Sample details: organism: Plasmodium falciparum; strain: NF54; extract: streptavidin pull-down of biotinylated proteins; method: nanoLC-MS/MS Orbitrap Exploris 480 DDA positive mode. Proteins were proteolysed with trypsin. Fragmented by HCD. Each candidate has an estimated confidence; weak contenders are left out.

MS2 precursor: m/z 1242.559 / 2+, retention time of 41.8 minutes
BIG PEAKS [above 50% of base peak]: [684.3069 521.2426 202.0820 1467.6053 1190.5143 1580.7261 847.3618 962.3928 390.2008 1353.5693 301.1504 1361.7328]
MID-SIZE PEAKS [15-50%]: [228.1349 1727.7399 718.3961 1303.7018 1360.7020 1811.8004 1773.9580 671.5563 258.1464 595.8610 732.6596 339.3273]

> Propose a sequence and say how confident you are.
1. SNVNLDNFLNYDIDYYMNEK, almost certain, 99%

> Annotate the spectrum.
  390.2008 y3 +NEK
  521.2426 y4 +M
  684.3069 y5 +Y
  847.3618 y6 +Y
  962.3928 y7 +D
  1190.5143 y9 +DI
  1353.5693 y10 +Y
  1467.6053 y11 +N
  1727.7399 y13 +FL
  202.0820 b2 +SN
  301.1504 b3 +V
  258.1464 y2-18
  228.1349 internal-NL

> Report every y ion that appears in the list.
y3, y4, y5, y6, y7, y9, y10, y11 and y13.

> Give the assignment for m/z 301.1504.
The annotation at m/z 301.1504 is b3, which stands for the first 3 residues (SNV), charge 1+.

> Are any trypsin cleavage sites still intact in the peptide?
It has none.

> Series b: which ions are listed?
b2 and b3.